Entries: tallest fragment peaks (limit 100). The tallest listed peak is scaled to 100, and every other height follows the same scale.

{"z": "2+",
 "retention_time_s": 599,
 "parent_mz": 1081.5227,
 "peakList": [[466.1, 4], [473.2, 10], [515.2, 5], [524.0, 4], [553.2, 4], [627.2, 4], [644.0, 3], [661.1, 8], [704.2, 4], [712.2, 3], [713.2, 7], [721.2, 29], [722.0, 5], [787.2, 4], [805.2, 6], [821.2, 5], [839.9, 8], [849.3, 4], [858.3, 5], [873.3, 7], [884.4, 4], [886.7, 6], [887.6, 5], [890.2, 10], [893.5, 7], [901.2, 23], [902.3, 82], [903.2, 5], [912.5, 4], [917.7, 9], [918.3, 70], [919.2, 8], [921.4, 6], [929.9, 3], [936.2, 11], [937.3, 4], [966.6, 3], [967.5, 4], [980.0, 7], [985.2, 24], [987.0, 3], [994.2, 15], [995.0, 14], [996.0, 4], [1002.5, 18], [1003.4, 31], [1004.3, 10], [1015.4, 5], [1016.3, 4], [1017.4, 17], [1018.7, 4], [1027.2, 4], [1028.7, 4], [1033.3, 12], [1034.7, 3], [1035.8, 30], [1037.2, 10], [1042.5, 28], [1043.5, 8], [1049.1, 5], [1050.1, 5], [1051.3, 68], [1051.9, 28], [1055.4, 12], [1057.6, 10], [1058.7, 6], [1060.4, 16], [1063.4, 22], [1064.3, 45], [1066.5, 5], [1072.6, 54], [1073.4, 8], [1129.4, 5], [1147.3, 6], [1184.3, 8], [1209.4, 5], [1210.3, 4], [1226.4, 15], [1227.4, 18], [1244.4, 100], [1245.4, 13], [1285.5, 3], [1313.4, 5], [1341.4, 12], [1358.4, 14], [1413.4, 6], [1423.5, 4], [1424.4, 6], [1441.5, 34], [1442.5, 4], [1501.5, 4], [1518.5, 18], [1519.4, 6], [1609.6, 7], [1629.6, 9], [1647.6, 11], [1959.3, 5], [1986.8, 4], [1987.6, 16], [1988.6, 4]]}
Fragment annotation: {"y3": 466.1, "b2": 515.2, "y4": 553.2, "b3-NH3": 627.2, "y6-NH3": 704.2, "y6": 721.2, "y6+i": 722.0, "b4-NH3": 787.2, "y7": 849.3, "a5": 890.2, "b5-NH3": 901.2, "y15²⁺": 902.3, "b5": 918.3, "y8": 936.2, "y8+i": 937.3, "b6": 1015.4, "b6+i": 1016.3, "y9-NH3": 1033.3, "precursor-H2O²⁺": 1072.6, "y10-H2O": 1129.4, "b8-NH3": 1209.4, "b8-NH3+i": 1210.3, "b8": 1226.4, "y11-NH3": 1227.4, "y11": 1244.4, "y11+i": 1245.4, "a9": 1285.5, "b9": 1313.4, "y12-NH3": 1341.4, "y12": 1358.4, "b10-H2O": 1423.5, "b10-NH3": 1424.4, "b10": 1441.5, "b10+i": 1442.5, "y13-NH3": 1501.5, "y13": 1518.5, "y13+i": 1519.4, "b12": 1609.6, "y14-H2O": 1629.6, "y14": 1647.6, "b15": 1987.6, "b15+i": 1988.6}
Assignment: (tmt)-EREC(cam)NPPNSQPASYQR (prob. 0.99)
Mods: a TMT 6/10/11-plex tag on the N-terminus and carbamidomethylation on C4 | Molecular formula: C86[13C]4H141N28[15N]O31S | Error: +6.2 ppm | Cleavages seen: 12 of 15 | Species: Homo sapiens

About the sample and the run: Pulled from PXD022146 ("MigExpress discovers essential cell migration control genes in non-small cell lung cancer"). Source species: Homo sapiens. Urea lysis, in-solution tryptic digestion, SepPAK cleanup, TMT10plex labelling, trimodal mixed-mode fractionation into 32 fractions; DDA multi-notch MS3 on Orbitrap Fusion Lumos, 1 h gradient per fraction. Sample details: material: cultured cells (cell lysate); medium: RPMI with 10% FBS. The protein sample was treated with trypsin for digestion. MS/MS on Orbitrap Fusion Lumos, fragmentation by CID. The fragment scans are low resolution (about ±0.5 m/z).